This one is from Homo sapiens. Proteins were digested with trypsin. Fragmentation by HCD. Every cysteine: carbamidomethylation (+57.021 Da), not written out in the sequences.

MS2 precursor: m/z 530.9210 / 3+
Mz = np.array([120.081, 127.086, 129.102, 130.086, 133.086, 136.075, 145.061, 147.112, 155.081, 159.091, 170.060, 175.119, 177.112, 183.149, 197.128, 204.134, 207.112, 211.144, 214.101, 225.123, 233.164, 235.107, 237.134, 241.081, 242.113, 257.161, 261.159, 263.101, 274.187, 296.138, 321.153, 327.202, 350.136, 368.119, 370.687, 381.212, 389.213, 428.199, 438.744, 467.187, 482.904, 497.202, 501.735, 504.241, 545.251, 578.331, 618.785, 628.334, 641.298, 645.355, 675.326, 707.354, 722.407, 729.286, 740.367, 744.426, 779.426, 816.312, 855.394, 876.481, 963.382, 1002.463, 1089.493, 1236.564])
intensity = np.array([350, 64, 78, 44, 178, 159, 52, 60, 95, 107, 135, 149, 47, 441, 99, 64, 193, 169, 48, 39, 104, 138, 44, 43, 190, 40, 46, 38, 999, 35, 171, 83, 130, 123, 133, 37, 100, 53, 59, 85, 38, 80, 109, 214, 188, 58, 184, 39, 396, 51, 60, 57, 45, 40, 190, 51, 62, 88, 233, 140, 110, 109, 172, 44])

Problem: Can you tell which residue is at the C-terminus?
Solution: R = arginine.

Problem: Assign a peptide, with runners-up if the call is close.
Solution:
  SGPLFSFDVHDDVR (0.99)

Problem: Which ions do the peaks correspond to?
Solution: {"y1 +R": 175.12, "y2 +V": 274.19, "y3 +D": 389.21, "y4 +D": 504.24, "y5 +H": 641.30, "y5++": 321.15, "y6 +V": 740.37, "y6++": 370.69, "y7 +D": 855.39, "y7++": 428.20, "y8 +F": 1002.46, "y8++": 501.74, "y9 +S": 1089.49, "y9++": 545.25, "y10 +F": 1236.56, "y10++": 618.79, "y11++ +L": 675.33, "y12+++ +P": 482.90, "b2 +SG": 145.06, "b3 +P": 242.11, "y2-NH3": 257.16, "int. GP-CO": 127.09, "int. GP": 155.08, "int. PL-CO": 183.15, "int. FS-CO": 207.11, "int. PL": 211.14, "int. LF-CO": 233.16, "int. FS": 235.11, "int. VH": 237.13, "int. LF": 261.16, "int. FD": 263.10, "int. SFD": 350.14, "int. HDD": 368.12, "int. DVHD": 467.19, "int. FSFD": 497.20, "Imm-F": 120.08}